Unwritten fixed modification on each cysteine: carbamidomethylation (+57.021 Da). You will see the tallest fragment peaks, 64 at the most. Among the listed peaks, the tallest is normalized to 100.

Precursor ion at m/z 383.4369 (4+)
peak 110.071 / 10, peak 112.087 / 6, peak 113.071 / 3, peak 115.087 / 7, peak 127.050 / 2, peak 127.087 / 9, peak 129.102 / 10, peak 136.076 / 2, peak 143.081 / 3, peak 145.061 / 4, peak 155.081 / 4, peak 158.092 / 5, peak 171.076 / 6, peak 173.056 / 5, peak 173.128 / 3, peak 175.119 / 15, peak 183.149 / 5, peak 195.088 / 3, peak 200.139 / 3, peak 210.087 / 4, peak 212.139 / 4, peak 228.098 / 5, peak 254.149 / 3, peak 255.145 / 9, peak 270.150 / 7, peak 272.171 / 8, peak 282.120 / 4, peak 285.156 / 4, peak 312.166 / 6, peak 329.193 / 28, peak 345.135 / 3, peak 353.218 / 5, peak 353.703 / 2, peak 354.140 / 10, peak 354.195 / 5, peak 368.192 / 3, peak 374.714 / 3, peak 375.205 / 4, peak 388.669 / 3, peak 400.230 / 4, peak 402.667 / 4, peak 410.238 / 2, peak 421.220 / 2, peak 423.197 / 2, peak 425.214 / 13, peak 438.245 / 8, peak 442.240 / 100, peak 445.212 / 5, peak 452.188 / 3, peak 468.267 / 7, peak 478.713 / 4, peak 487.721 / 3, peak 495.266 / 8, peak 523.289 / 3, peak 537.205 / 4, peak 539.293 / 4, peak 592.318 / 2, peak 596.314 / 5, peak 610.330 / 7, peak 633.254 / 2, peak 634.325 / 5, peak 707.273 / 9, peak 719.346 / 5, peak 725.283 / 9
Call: DGTSGHP[Oxidation]GPIGPP[Oxidation]GPR (more likely than not)
Fragment ions: y4 (442.24), y3 (329.19), y1 (175.12), y4-NH3 (425.21), b8-H2O^2+ (354.14), imm(H) (110.07), b8 (725.28), internal GP-CO (127.09), y2-NH3 (255.15), b8-H2O (707.27), y2 (272.17), y5^2+ (270.15), imm(R-NH3) (112.09), internal P[Oxidation]G (171.08), y3-NH3 (312.17), y6 (596.31), b2 (173.06), y1-NH3 (158.09), a2 (145.06), internal GP (155.08), y5 (539.29), internal SGH (282.12), b9-H2O^2+ (402.67), b6-H2O (537.21), b11-H2O^2+ (487.72), internal P[Oxidation]G-CO (143.08), internal GH (195.09)

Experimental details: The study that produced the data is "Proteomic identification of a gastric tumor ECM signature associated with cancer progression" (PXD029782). The sample under study is from Homo sapiens. The study characterizes the extracellular matrix proteome of human gastric mucosa to find ECM remodeling linked to gastric cancer. Tissue from nine gastric adenocarcinoma patients (tumor, normal mucosa about 1 cm away and normal mucosa about 5 cm away) was decellularized and analysed by label-free quantitative proteomics. Sample details: material: normal distant gastric mucosa ECM (decellularized); clinical group: gastric adenocarcinoma patient. Protease: trypsin. Acquired on Q Exactive with HCD.